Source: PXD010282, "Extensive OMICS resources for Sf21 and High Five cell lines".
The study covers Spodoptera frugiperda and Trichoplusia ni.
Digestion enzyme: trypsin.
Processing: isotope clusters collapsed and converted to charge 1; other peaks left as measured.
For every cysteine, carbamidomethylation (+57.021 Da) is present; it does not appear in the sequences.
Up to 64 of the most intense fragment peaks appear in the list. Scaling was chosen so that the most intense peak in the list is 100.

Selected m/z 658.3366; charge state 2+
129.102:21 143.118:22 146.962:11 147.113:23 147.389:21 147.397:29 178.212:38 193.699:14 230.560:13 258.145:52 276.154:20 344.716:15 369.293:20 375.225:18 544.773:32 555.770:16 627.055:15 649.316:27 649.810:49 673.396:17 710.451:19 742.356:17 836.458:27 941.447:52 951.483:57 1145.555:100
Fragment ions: [(147.113, "y1"), (276.154, "y2"), (375.225, "y3"), (673.396, "y6"), (836.458, "y7"), (951.483, "y8"), (544.773, "y9^2"), (1145.555, "y10"), (742.356, "b7"), (941.447, "b9"), (129.102, "y1-H2O"), (258.145, "y2-H2O"), (143.118, "a2")]
Possible identities:
#1 AVGHDYVAQVEK	firm
Mods: none; Chemical formula: C58H90N16O19; Theoretical neutral mass: 1314.6568 Da; Error: +1.4 ppm; Cleavages seen: 9 of 11; Protein match: Src substrate cortactin isoform X1 (LOC113499222, A0A7E5W471); Protein positions: 130-141; Species: Trichoplusia ni; Measured neutral mass: 1314.659 Da; Termini: one end was not made by the enzyme